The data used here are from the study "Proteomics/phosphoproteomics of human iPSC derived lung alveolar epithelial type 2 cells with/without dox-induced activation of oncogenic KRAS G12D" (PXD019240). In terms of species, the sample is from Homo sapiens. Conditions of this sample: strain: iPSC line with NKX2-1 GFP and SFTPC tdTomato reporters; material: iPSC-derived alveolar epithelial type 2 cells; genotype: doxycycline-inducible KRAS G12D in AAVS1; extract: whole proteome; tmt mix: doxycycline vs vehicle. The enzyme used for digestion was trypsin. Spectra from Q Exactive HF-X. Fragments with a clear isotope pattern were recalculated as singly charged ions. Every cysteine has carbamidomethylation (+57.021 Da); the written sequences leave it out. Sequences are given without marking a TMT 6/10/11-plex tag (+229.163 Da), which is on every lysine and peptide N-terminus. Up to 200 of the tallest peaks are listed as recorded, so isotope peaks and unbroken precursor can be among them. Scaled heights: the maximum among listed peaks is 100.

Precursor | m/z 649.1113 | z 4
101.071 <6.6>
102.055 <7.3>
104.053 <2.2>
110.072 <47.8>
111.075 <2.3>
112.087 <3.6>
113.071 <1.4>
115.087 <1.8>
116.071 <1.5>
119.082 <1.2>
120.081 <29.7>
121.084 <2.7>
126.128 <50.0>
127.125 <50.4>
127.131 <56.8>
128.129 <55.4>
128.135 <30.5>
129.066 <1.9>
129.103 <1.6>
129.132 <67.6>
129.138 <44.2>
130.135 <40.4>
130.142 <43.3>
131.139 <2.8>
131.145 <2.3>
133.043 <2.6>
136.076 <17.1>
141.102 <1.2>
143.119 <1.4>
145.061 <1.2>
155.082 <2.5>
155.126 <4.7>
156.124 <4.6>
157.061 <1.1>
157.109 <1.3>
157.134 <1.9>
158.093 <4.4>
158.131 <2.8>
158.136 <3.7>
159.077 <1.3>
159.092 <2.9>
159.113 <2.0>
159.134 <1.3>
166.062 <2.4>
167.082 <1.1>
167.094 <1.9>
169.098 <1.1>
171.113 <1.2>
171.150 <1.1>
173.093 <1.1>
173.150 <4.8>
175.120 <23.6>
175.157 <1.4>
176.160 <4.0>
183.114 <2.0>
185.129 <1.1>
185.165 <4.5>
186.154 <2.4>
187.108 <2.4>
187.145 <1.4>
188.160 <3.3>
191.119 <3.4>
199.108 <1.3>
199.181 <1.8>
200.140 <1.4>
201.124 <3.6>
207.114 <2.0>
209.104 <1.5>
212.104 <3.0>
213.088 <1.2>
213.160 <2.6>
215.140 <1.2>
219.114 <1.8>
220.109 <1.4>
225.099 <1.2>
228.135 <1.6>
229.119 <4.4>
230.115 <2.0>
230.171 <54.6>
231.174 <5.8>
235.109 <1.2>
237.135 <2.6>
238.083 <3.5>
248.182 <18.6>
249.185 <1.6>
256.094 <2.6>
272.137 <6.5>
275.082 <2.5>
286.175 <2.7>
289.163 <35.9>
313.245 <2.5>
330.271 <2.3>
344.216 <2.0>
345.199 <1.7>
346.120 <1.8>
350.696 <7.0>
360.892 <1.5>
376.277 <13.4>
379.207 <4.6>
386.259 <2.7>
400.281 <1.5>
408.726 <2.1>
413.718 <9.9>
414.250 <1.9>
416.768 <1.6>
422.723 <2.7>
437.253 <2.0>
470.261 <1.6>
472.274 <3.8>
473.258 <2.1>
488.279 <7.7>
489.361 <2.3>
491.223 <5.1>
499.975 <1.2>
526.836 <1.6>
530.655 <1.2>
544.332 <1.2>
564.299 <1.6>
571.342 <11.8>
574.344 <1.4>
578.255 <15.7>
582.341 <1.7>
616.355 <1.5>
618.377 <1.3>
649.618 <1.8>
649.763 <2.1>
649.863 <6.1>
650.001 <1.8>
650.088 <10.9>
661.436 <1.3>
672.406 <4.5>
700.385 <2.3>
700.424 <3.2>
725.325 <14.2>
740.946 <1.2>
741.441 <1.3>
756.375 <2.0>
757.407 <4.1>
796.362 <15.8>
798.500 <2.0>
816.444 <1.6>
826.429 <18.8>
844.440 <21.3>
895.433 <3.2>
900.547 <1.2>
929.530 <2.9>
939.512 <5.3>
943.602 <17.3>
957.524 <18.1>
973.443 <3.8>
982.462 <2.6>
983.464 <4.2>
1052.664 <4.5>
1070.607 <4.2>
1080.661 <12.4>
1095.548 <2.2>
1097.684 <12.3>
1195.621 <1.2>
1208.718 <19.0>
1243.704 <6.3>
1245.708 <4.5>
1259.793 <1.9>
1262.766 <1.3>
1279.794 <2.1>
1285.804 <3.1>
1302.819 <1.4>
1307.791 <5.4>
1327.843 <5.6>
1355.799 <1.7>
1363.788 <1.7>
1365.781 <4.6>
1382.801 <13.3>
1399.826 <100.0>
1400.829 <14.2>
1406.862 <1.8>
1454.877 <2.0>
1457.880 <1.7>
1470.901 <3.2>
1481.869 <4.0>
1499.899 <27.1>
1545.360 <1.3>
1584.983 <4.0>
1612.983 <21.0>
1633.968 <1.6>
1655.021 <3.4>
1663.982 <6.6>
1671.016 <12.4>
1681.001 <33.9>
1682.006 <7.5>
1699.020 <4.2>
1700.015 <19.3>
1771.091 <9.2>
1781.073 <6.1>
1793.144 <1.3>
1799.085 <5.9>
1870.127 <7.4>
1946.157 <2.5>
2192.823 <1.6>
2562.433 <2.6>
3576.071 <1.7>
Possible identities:
  RFVGHTKDVLSVAFSSDNR 99%
Formula: C109[13C]8H187N31[15N]2O33 | Mass error: -0.7 ppm | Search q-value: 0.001 | Protein match: Small ribosomal subunit protein RACK1 (RACK1, P63244)
Peaks accounted for: 175.120 y1+ | 289.163 y2+ | 491.223 y4+ | 578.255 y5+ | 725.325 y6+ | 796.362 y7+ | 895.433 y8+ | 982.462 y9+ | 1095.548 y10+ | 1399.826 b8+ | 1699.020 b11+ | 157.109 y1-H2O+ | 158.093 y1-NH3+ | 272.137 y2-NH3+ | 672.406 b4-NH3+ | 1382.801 b8-NH3+ | 1481.869 b9-NH3+ | 740.946 b9-H2O++ | 741.441 b9-NH3++ | 1681.001 b11-H2O+ | 1671.016 a11+ | 574.344 internal TKD | 110.072 imm(H) | 112.087 imm(R-NH3) | 120.081 imm(F) | 230.171 intact tag | 126.128 reporter ion | 127.125 reporter ion | 127.131 reporter ion | 128.129 reporter ion | 128.135 reporter ion | 129.132 reporter ion | 129.138 reporter ion | 130.135 reporter ion | 130.142 reporter ion | 131.139 reporter ion | 131.145 reporter ion | 111.075 imm(H) M+1 | 121.084 imm(F) M+1 | 231.174 intact tag M+1 | 1400.829 b8+ M+1 | 1682.006 b11-H2O+ M+1